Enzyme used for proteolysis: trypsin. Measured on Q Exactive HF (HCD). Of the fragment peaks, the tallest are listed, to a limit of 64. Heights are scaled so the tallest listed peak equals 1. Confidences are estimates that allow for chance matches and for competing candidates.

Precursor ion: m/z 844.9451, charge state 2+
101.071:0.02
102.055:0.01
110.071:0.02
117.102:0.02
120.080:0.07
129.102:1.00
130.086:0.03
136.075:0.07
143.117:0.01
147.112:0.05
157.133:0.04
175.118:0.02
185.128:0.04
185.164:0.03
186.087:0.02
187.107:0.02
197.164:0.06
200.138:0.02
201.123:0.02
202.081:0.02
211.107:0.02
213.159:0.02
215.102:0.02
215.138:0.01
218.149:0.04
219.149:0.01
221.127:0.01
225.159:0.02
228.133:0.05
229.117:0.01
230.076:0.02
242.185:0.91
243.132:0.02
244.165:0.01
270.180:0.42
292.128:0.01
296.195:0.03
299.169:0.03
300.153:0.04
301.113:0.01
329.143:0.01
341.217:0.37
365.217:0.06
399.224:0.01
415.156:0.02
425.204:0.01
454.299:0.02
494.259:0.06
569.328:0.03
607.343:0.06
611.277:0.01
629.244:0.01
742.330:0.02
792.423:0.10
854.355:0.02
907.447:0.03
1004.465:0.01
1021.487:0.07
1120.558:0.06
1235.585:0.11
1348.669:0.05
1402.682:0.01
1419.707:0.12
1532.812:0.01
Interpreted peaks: a1 129.102, a2 242.185, b2 270.180, b3 341.217, y13 1419.707, y11 1235.585, y7 792.423, y9 1021.487, Imm-F 120.080, y10 1120.558, y3 365.217, y5 607.343, y4 494.259, y1 147.112, y12 1348.669, int. IA-CO 157.133, int. AID 300.153, int. IA 185.128, y2 218.149, b5 569.328, y8 907.447, int. GQL 299.169, y1-NH3 130.086, Imm-Q 101.071, y2-H2O 200.138, int. NDGQ 415.156, int. LE 243.132, int. GQ 186.087, int. ND-CO 202.081, int. DV 215.102, int. DV-CO 187.107, y2-NH3 201.123, int. ND 230.076, b4 454.299, int. ID 229.117, int. AIDV 399.224, int. LE-CO 215.138, Imm-E 102.055, int. DVN 329.143, y9-NH3 1004.465, y13-NH3 1402.682, int. DGQ 301.113
Best match: [Carbamidomethyl]-VIAIDVNDGQLEFAK
Match confidence: 0.70
Neutral mass: 1687.876 Da